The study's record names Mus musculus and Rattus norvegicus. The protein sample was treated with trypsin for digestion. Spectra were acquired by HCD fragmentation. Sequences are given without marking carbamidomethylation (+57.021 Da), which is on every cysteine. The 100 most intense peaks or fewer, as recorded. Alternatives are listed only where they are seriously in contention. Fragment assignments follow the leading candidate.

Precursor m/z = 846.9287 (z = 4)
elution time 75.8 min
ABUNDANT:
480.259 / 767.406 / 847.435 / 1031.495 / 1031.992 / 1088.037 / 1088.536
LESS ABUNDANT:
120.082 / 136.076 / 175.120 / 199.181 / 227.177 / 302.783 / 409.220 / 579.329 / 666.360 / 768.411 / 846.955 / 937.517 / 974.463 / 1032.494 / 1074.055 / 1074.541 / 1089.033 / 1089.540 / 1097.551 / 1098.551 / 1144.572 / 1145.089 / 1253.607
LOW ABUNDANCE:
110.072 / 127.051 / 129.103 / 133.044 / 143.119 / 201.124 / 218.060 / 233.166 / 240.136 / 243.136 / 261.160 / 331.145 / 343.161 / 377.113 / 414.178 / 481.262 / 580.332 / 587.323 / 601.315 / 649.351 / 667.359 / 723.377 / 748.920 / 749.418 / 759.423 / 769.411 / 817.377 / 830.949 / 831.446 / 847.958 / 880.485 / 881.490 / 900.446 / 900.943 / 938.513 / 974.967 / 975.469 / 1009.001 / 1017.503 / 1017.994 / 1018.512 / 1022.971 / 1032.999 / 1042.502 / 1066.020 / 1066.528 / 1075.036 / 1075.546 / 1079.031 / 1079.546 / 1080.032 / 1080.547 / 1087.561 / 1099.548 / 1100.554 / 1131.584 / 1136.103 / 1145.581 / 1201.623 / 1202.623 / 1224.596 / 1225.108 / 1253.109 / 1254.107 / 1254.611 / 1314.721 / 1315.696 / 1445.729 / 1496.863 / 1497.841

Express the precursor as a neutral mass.
That works out to 3383.686 Da: (m/z − 1.00728) × 4.

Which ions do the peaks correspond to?
767.41 y7, 1031.99 b17 2+ M+1, 1088.54 b9, 1031.50 b17 2+, 480.26 y4, 1088.04 b18 2+, 666.36 y6, 1032.49 b17 2+ M+2, 1097.55 y10, 768.41 y7 M+1, 937.52 y9, 579.33 y5, 1098.55 y10 M+1, 199.18 int. LL-CO, 120.08 imm. F, 1089.54 b9 M+1, 974.46 b16 2+, 1253.61 b21 2+ M+1, 175.12 y1, 409.22 y3, 227.18 int. LL, 136.08 imm. Y, 1144.57 b19 2+, 667.36 y6 M+1, 974.97 b16 2+ M+1, 938.51 y9 M+1, 880.49 y8, 1254.11 b21 2+ M+2, 133.04 imm. C(cam), 975.47 b16 2+ M+2, 831.45 b7, 481.26 y4 M+1, 1099.55 y10 M+2, 331.15 int. ICG, 1253.11 b21 2+, 1201.62 b10, 110.07 imm. H, 580.33 y5 M+1, 1314.72 b11, 1033.00 b17 2+ M+3, 218.06 int. CG, 1202.62 b10 M+1, 769.41 y7 M+2, 881.49 y8 M+1, 1079.55 y10-H2O, 1100.55 y10 M+3, 601.32 b10 2+, 233.17 a2, 343.16 int. DNI, 1022.97 b17-NH3 2+, 649.35 b11-NH3 2+, 1080.55 y10-H2O M+1, 1225.11 b20 2+ M+1, 1254.61 b21 2+ M+3, 1224.60 b20 2+, 243.14 int. EL, 723.38 b12 2+, 1079.03 b18-H2O 2+, 261.16 b2, 1445.73 b12

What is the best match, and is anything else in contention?
LFDLRADQELLMYSHDNIICGITSVAFSR (confidence 99%)

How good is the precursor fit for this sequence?
Theoretical m/z 846.9233; mass error +6.3 ppm.